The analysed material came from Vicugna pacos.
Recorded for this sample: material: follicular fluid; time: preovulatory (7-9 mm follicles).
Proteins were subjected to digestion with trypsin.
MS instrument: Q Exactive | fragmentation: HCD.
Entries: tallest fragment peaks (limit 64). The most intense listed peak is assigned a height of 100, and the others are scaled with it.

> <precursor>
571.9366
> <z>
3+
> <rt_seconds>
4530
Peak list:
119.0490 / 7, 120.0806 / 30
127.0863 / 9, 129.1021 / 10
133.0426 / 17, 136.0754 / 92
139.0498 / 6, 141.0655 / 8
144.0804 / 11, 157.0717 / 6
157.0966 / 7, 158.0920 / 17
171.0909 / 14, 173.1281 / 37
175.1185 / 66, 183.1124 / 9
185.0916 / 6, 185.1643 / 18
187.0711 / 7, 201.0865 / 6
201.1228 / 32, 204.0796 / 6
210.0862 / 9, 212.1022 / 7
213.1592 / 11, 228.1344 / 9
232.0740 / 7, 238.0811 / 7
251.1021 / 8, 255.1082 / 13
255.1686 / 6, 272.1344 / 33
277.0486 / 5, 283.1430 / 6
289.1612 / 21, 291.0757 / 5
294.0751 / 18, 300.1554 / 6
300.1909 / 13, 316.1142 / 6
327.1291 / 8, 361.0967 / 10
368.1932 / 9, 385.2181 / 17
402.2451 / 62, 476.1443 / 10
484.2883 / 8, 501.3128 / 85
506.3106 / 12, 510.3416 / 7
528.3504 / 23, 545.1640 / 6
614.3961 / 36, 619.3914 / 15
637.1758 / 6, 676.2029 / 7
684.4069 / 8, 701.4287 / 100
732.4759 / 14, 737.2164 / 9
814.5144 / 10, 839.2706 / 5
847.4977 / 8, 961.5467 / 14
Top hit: [+43.0058]-MSC[+57.0215]AEDYLSLVLNR (prob. 0.50)
Neutral mass: 1712.788 Da
Peak identities:
- y1, 175.12
- y2, 289.16
- y3, 402.25
- y4, 501.31
- y5, 614.40
- y6, 701.43
- y7, 814.51
- b6, 737.22
- y1-17, 158.09
- y2-17, 272.13
- y3-17, 385.22
- y4-17, 484.29
- y6-17, 684.41
- internal-LS-28, 173.13
- internal-LS-18, 183.11
- internal-LV-28, 185.16
- internal-AE, 201.09
- internal-LS, 201.12
- internal-C[+57.0215]A-28, 204.08
- internal-LV, 213.16
- internal-LN, 228.13
- internal-C[+57.0215]A, 232.07
- internal-SLV, 300.19
- internal-AED, 316.11
- internal-C[+57.0215]AED, 476.14
- imm C(cam), 133.04
- imm Y, 136.08